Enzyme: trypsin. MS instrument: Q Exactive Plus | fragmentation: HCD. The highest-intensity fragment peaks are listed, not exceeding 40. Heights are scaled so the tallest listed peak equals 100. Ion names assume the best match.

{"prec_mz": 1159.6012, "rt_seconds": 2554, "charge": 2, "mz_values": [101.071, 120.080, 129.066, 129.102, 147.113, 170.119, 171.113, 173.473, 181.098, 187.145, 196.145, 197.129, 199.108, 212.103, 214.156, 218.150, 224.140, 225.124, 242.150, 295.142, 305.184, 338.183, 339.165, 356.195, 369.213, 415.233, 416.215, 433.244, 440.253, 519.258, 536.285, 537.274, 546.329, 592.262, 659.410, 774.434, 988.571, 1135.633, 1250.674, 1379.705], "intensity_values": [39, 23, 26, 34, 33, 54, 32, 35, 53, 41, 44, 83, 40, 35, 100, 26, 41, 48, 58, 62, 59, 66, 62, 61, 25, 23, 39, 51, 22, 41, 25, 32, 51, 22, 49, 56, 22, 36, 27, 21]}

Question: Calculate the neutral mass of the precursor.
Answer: First m/z − 1.00728, then × 2: 2317.188 Da.

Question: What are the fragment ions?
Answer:
y1 147.11
y2 218.15
y3 305.18
y4 433.24
y5 546.33
y6 659.41
y7 774.43
y8 988.57
y9 1135.63
y10 1250.67
y11 1379.71
b2 242.15
b3 356.20
y1-H2O 129.10
y4-H2O 415.23
y4-NH3 416.22
b2-H2O 224.14
b2-NH3 225.12
b3-H2O 338.18
b3-NH3 339.17
b5-H2O 536.29
b5-NH3 537.27
a1 101.07
a2 214.16
int. LG 171.11
int. PT-H2O 181.10
int. PT 199.11
int. NP 212.10
int. PTLG 369.21
int. DFK(+86.04)D 592.26
imm. F 120.08

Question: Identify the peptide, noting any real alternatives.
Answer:
1. QINPTLGSQEDFK(+86.04)DLLQSAK	good, 90%

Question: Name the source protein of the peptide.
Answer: Amino acid transporter heavy chain SLC3A2 (Slc3a2, P10852), residues 172 to 191.

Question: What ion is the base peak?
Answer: Identity of m/z 214.156: a2 - the first 2 residues (QI), charge 1+, minus CO.

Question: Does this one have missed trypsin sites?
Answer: Count: 0.